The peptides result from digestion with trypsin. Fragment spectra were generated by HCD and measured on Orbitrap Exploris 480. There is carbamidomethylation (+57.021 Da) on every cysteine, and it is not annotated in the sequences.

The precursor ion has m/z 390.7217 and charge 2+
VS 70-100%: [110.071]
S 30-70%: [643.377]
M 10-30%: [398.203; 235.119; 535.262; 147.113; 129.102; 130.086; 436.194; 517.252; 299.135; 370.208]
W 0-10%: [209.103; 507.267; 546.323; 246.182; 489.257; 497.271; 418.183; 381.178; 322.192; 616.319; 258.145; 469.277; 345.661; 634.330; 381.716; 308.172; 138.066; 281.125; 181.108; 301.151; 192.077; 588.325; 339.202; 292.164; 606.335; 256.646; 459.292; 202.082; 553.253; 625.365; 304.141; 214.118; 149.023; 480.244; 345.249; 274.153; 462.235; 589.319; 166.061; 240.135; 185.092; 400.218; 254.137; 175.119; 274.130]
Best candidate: HPSNVVK
ID confidence: 99%
Mods: none
Calculated monoisotopic mass: 779.4290 Da
Precursor mass error: -0.2 ppm
Share of listed intensity explained: 83%
Bond coverage: 6 of 6
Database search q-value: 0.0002
Observed mass: 779.429 Da
Order taken from the database: none
Interpreted peaks: 110.071 is immonium H | 129.102 is y1-H2O | 130.086 is y1-NH3 | 147.113 is y1 | 185.092 is int(PS) | 202.082 is int(SN) | 214.118 is int(NV) | 235.119 is b2 | 246.182 is y2 | 281.125 is int(PSN-H2O) | 299.135 is int(PSN) | 301.151 is int(SNV) | 304.141 is b3-H2O | 322.192 is y6++ | 345.249 is y3 | 381.716 is prec-H2O++ | 398.203 is int(PSNV) | 400.218 is int(SNVV) | 418.183 is b4-H2O | 436.194 is b4 | 459.292 is y4 | 497.271 is int(PSNVV) | 507.267 is a5 | 517.252 is b5-H2O | 535.262 is b5 | 546.323 is y5 | 606.335 is a6 | 616.319 is b6-H2O | 625.365 is y6-H2O | 634.330 is b6 | 643.377 is y6